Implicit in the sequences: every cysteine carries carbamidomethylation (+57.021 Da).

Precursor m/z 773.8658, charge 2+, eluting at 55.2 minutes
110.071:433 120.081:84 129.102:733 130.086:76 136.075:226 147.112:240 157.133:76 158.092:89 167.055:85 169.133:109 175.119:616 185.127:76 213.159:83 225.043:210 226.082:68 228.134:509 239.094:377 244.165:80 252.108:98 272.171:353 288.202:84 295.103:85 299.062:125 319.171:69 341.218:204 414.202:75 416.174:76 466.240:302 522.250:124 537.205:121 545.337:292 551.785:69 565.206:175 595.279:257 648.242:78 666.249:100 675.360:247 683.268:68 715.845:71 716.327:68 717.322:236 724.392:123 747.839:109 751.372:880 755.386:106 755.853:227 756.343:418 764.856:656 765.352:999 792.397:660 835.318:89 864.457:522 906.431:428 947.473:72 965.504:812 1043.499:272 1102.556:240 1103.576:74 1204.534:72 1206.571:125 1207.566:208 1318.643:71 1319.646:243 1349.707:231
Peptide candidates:
  QDSNHTIGVEFGSR, 0.99
Mods: none
Explained intensity: 42%
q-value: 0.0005
Matched peaks: 110.07: immonium H | 120.08: immonium F | 158.09: y1-NH3 | 175.12: y1 | 226.08: b2-H2O | 252.11: int. NH | 319.17: y3 | 466.24: y4 | 551.79: y10++ | 595.28: y5 | 666.25: b6-NH3 | 683.27: b6 | 751.37: y7 | 764.86: parent-H2O++ | 765.35: parent-NH3++ | 864.46: y8 | 965.50: y9 | 1102.56: y10

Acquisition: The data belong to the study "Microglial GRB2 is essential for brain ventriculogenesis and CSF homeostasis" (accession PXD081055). The biological material was derived from Mus musculus. Conditions of this sample: material: whole brain; genotype: wild type (Grb2 fl/fl control). Proteolysis was carried out with trypsin. Recorded with HCD fragmentation (instrument: Q Exactive Plus).